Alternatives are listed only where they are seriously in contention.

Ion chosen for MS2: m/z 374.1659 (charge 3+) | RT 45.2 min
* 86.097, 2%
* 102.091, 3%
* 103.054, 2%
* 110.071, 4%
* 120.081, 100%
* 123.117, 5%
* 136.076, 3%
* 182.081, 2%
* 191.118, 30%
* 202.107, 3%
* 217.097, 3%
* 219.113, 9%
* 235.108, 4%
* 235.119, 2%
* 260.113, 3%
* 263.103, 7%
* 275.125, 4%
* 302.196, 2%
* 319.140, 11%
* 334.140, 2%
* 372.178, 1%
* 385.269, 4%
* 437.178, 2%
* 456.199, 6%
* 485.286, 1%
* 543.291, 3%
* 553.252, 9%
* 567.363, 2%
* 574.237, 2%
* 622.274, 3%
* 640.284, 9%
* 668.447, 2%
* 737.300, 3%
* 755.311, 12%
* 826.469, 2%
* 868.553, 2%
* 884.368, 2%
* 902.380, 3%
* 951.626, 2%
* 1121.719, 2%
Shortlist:
1) FAFDSPHHY (prob. 0.99)
Elemental formula: C54H65N13O14
Share of listed intensity explained: 83%
Cleavages seen: 7 of 8
Residues whose order the peaks leave open: F1-A2
Ion assignments:
* 86.097, 2% "unassigned"
* 102.091, 3% "unassigned"
* 103.054, 2% "unassigned"
* 110.071, 4% "imm(H)"
* 120.081, 100% "imm(F)"
* 123.117, 5% "unassigned"
* 136.076, 3% "imm(Y)"
* 182.081, 2% "y1"
* 191.118, 30% "a2"
* 202.107, 3% "unassigned"
* 217.097, 3% "unassigned"
* 219.113, 9% "b2"
* 235.108, 4% "int. FD-CO"
* 235.119, 2% "int. PH"
* 260.113, 3% "unassigned"
* 263.103, 7% "int. FD"
* 275.125, 4% "int. HH"
* 302.196, 2% "unassigned"
* 319.140, 11% "y2"
* 334.140, 2% "int. AFD"
* 372.178, 1% "int. PHH"
* 385.269, 4% "unassigned"
* 437.178, 2% "int. DSPH"
* 456.199, 6% "y3"
* 485.286, 1% "unassigned"
* 543.291, 3% "unassigned"
* 553.252, 9% "y4"
* 567.363, 2% "unassigned"
* 574.237, 2% "unassigned"
* 622.274, 3% "y5-H2O"
* 640.284, 9% "y5"
* 668.447, 2% "unassigned"
* 737.300, 3% "y6-H2O"
* 755.311, 12% "y6"
* 826.469, 2% "unassigned"
* 868.553, 2% "unassigned"
* 884.368, 2% "y7-H2O"
* 902.380, 3% "y7"
* 951.626, 2% "unassigned"
* 1121.719, 2% "unassigned"

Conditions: Organisms in this study: Homo sapiens and Human immunodeficiency virus 1. The study examines how HLA-C*12:02-restricted CD8+ T cells select an HIV-1 Pol escape mutant (PolV472A) and how KIR2DL2+ NK cells recognise cells infected with it. HLA class I immunopeptidomes were profiled from CD4.221-C*12:02 cells infected with wild-type NL4-3 or the PolV472A mutant virus, each sample split into odd and even HPLC fraction pools. Note that the peptides were measured with no protease digestion. The instrument was Q Exactive HF.